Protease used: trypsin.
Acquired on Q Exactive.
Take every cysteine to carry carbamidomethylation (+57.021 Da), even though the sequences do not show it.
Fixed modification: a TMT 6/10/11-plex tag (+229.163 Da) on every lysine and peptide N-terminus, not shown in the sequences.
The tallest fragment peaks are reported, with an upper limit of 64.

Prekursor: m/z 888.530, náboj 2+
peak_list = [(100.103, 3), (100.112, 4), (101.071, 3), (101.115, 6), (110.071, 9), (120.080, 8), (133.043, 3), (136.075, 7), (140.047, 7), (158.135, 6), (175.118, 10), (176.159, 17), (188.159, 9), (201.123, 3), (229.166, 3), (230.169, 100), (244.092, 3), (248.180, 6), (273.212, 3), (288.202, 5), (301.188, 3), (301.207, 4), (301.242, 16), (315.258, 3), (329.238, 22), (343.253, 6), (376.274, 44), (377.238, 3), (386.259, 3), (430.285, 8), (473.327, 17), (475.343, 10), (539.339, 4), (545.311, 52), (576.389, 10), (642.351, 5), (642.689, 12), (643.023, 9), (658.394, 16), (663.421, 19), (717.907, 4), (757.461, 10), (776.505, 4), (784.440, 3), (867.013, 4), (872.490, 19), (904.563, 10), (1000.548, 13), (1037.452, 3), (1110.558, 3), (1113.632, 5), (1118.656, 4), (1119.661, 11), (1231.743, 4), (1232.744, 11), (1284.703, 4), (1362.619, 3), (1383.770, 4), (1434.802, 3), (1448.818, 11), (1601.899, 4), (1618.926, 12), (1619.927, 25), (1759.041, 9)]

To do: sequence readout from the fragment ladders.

Precursor m/z 888.530 at 2+ works out to 1775.045 Da neutral mass.

The y ions, taken from the C-terminus, build up from water plus a proton (19.018):
y1 376.274: +357.256 = K(+229.16)
y2 475.343: +99.069 = V
y3 576.389: +101.046 = T
y4 663.421: +87.032 = S
y5 776.505: +113.084 = L/I
y6 904.563: +128.058 = Q
y8 1118.656: +214.093 = a gap, perhaps D + V
y9 1231.743: +113.087 = L/I
Subtracting the last y ion from MH+: 544.31 = a gap that this step does not resolve

b ladder (N-terminus first), start = proton (1.007):
b1 329.238: +328.231 = V with the terminal +229.16
b2 430.285: +101.047 = T
b3 545.311: +115.026 = D
b4 658.394: +113.083 = L/I
b5 757.461: +99.067 = V
b6 872.490: +115.029 = D
b7 1000.548: +128.058 = Q
b8 1113.632: +113.084 = L/I

Result: VTDIVDQISTVK, 1775.045 Da (calculated). The steps do not tell L from I, so the letters chosen there are not shown by the ladders.

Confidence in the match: 0.99
Fragment annotation: 376.274 y1 | 475.343 y2 | 576.389 y3 | 663.421 y4 | 776.505 y5 | 904.563 y6 | 1118.656 y8 | 1231.743 y9 | 329.238 b1 | 430.285 b2 | 545.311 b3 | 658.394 b4 | 757.461 b5 | 872.490 b6 | 1000.548 b7 | 1113.632 b8 | 301.242 a1 | 201.123 internal IS | 244.092 internal DQ | 101.071 immonium Q | 230.169 cleaved tag